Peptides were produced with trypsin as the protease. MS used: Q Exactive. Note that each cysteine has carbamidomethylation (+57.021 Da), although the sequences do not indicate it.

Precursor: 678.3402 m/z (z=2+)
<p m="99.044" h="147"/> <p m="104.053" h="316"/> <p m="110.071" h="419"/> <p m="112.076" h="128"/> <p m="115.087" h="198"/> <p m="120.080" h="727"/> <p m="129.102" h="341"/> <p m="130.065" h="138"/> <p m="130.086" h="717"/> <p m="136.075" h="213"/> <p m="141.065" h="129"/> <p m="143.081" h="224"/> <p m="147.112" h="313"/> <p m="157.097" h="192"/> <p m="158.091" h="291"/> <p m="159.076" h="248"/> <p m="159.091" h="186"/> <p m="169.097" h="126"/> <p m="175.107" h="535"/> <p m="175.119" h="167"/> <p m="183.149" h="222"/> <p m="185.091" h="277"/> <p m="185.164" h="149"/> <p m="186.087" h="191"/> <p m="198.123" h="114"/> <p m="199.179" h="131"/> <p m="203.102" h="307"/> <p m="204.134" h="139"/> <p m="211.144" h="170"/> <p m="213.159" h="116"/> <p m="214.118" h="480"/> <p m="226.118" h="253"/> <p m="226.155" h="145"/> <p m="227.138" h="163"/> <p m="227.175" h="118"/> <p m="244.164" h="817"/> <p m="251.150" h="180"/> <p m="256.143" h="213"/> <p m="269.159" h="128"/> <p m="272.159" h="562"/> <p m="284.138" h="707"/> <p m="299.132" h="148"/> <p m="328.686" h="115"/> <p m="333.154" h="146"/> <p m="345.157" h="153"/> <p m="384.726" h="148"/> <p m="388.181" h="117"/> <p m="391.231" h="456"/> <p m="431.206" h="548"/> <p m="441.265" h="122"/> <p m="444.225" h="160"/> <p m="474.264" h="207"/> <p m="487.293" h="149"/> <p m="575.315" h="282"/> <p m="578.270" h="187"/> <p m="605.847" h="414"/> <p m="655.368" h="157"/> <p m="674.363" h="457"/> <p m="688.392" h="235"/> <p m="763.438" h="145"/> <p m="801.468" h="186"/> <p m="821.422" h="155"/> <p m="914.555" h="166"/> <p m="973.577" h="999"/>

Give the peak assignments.
  147.11 y_1 +K
  244.16 y_2 +P
  391.23 y_3 +F
  674.36 y_5 +PW
  203.10 b_2 +TT
  388.18 b_4 +NA
  129.10 y_1-H2O
  130.09 y_1-NH3
  226.16 y_2-H2O
  227.14 y_2-NH3
  185.09 b_2-H2O
  299.13 b_3-H2O
  175.11 a_2
  333.15 internal NAF
  431.21 internal FPW
  578.27 internal FFPW
  120.08 imm. F
  159.09 imm. W

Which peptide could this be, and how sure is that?
TTNAFFPWFPK 0.99

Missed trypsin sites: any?
Missed sites: 0.

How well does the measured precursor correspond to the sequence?
Against the calculated m/z of 678.3428, the error is -3.8 ppm.

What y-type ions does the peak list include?
y1, y2, y3 and y5.

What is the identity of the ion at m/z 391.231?
For m/z 391.231, the assignment is y_3: the last 3 residues (FPK), charge 1+.